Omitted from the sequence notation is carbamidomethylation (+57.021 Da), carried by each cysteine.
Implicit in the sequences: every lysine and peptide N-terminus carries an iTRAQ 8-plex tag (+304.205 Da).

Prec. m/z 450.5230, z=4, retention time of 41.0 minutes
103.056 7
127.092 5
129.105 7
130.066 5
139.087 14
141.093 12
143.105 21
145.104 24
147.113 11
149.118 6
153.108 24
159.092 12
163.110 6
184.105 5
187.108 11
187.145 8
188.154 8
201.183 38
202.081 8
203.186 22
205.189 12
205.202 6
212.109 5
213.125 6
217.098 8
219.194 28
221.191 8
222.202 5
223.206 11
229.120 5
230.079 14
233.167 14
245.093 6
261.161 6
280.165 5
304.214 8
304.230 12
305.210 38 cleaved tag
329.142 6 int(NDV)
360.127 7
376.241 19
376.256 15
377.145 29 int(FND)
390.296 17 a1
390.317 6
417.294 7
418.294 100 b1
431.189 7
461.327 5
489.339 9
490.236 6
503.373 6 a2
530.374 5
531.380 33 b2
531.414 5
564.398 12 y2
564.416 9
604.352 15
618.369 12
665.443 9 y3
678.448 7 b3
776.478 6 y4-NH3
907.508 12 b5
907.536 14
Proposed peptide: LLFNDVQTLK
Estimated confidence: 0.99
Other candidates: nothing close
Modifications: only the fixed ones | Elemental formula: C69[13C]14H139N19[15N]2O22 | Calculated monoisotopic mass: 1798.0814 Da | Precursor error: -10.3 ppm | Matched intensity: 33% | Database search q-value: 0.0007 | Protein: Plectin (PYGM, A0ABI7VTX6) | Position in protein: 840-849 | Neutral mass: 1798.063 Da | Residues whose order the peaks leave open: N4-D5, V6-Q7, L9-K10

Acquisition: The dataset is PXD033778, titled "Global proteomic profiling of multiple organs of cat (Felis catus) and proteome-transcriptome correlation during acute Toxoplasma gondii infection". Sample from Felis catus. Experimental condition: time: 7 days post-infection. Cleaved with trypsin. Measurements were performed with TripleTOF 5600 as the instrument.